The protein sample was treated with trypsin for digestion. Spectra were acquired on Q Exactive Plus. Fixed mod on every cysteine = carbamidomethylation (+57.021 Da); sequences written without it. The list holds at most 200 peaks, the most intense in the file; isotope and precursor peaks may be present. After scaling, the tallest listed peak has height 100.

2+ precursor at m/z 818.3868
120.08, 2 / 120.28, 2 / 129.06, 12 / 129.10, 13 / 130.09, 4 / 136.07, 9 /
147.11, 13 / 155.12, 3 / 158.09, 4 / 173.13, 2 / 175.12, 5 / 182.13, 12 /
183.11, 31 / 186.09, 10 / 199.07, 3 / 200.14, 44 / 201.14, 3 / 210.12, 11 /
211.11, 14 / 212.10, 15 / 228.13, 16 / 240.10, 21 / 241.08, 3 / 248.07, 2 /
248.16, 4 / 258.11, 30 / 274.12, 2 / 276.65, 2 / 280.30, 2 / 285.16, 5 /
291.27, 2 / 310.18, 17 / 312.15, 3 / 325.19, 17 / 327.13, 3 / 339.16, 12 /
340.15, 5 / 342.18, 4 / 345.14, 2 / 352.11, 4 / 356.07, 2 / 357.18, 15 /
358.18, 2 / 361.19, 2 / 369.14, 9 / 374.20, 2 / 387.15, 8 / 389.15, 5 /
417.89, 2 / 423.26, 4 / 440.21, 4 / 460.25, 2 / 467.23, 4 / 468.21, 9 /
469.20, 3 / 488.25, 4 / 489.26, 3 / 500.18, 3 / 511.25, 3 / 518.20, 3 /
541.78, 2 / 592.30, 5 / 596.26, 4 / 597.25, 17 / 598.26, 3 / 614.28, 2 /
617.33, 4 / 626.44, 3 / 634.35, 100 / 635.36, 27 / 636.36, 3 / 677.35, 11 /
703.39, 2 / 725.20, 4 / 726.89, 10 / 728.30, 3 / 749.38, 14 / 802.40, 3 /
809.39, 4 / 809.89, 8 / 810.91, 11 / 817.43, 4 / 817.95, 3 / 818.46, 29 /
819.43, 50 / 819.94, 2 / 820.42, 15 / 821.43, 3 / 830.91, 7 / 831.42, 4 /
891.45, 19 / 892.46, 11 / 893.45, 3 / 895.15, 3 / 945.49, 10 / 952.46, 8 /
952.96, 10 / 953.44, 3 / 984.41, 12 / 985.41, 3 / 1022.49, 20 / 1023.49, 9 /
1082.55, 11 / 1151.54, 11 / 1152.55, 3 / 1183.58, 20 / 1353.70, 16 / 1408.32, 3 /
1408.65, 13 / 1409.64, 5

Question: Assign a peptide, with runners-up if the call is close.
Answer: QVEQEMAADPNLYK [very high, 99%]

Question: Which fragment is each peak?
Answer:
  634.35 y5
  200.14 a2
  258.11 EQ internal
  635.36 y5 isotope
  240.10 EQ-H2O internal
  1022.49 y9
  891.45 y8
  310.18 y2
  597.25 b5-NH3
  325.19 PNL internal
  228.13 b2
  212.10 PN internal
  357.18 b3
  820.42 y7
  749.38 y6
  211.11 b2-NH3
  129.10 y1-H2O
  1408.65 y12
  147.11 y1
  984.41 b9-H2O
  339.16 b3-H2O
  1151.54 y10
  210.12 b2-H2O
  892.46 y8 isotope
  468.21 b4-NH3
  136.07 imm Y
  369.14 EQE-H2O internal
  1023.49 y9 isotope
  387.15 EQE internal
  340.15 b3-NH3
  1409.64 y12 isotope
  389.15 QEM internal
  467.23 b4-H2O
  596.26 b5-H2O
  130.09 y1-NH3
  423.26 y3
  488.25 PNLY internal
  617.33 y5-NH3
  440.21 DPNL internal
  809.39 precursor-H2O 2+
  1152.55 y10 isotope
  598.26 b5-NH3 isotope
  636.36 y5 2nd isotope
  802.40 y7-H2O
  327.13 DPN internal
  985.41 b9-H2O isotope
  201.14 a2 isotope
  728.30 b6-NH3
  614.28 b5
  358.18 b3 isotope
  274.12 MAA internal

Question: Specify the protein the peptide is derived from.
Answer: Aspartate aminotransferase (TGGT1_248600, S7V115), residues 242 to 255.

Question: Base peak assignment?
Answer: m/z 634.35 is identified as y5, representing the last 5 residues (PNLYK), charge 1+.